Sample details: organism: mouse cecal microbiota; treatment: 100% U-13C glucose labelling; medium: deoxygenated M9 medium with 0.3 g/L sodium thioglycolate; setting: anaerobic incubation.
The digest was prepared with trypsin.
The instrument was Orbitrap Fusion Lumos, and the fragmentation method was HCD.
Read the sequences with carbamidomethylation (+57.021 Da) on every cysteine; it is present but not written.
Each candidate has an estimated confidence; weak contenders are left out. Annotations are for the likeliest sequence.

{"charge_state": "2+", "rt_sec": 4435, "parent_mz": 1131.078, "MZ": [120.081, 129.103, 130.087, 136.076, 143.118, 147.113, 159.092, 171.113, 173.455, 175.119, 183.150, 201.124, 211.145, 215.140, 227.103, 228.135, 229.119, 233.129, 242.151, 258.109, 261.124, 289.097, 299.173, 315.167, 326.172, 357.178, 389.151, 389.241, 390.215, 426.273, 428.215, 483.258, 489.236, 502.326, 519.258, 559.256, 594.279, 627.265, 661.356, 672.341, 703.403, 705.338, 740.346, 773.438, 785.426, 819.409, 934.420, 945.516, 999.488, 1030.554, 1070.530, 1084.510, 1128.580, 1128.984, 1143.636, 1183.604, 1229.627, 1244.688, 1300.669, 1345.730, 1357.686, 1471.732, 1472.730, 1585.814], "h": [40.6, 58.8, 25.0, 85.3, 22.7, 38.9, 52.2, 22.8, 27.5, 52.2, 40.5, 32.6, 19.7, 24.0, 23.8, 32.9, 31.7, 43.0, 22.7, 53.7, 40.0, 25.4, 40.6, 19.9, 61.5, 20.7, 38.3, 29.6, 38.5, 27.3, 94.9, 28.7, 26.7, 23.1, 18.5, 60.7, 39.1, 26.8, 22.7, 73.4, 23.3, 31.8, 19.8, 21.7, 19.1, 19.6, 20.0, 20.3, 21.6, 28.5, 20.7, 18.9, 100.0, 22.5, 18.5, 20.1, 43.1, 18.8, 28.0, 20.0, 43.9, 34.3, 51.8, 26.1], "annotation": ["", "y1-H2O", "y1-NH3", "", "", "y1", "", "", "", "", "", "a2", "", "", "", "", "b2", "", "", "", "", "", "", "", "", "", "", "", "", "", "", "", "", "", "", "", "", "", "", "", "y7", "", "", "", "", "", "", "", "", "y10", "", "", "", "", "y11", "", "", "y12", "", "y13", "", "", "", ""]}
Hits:
1. VEEATGTDLTTLQQAADVLASK: 0.90
Modifications: none
Theoretical neutral mass: 2260.1434 Da
Backbone bonds with an ion: 7 of 21
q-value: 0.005
Precursor neutral mass: 2260.141 Da
Termini: one end was not made by the enzyme